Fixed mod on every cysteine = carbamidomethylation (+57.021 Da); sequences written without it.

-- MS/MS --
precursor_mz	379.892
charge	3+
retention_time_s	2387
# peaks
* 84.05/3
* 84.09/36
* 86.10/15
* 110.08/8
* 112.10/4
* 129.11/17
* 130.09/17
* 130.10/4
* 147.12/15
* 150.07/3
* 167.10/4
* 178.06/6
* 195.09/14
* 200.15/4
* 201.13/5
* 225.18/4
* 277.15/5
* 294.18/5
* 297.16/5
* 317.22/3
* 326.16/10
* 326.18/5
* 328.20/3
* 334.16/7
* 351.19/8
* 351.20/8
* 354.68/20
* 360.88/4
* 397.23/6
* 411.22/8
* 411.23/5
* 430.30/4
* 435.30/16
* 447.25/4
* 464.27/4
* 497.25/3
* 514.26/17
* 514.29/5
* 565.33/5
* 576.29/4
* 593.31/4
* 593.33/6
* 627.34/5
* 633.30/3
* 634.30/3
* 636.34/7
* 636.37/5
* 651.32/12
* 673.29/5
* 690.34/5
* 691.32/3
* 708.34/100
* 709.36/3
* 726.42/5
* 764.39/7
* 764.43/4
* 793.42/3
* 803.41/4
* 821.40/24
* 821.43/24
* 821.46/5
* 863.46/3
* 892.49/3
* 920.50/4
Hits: {"GHRIEDLVAK": "secure, 99%"}
Molecular formula: C49H84N16O15
Calculated monoisotopic mass: 1136.6302 Da
Share of listed intensity explained: 40%
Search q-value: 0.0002
From protein: Citrate synthase (gltA, P56062)
Taxon: Helicobacter pylori
Precursor neutral mass: 1136.654 Da
Stretches of unproven order: H2-R3, A9-K10
Interpreted peaks: b(5)++ 297.16, y(3) 317.22, b(3)-NH3 334.16, b(3) 351.19, b(6)++ 354.68, y(9)+++ 360.88, b(7)++ 411.22, y(4) 430.30, b(4)-NH3 447.25, b(4) 464.27, int RIED 514.26, b(5)-NH3 576.29, b(5) 593.31, b(6)-H2O 690.34, b(6)-NH3 691.32, b(6) 708.34, b(7)-H2O 803.41, b(7) 821.43, b(8) 920.50

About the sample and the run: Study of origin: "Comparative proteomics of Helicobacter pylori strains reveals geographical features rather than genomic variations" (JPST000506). Sample conditions: organism: Helicobacter pylori. The peptides result from digestion with trypsin.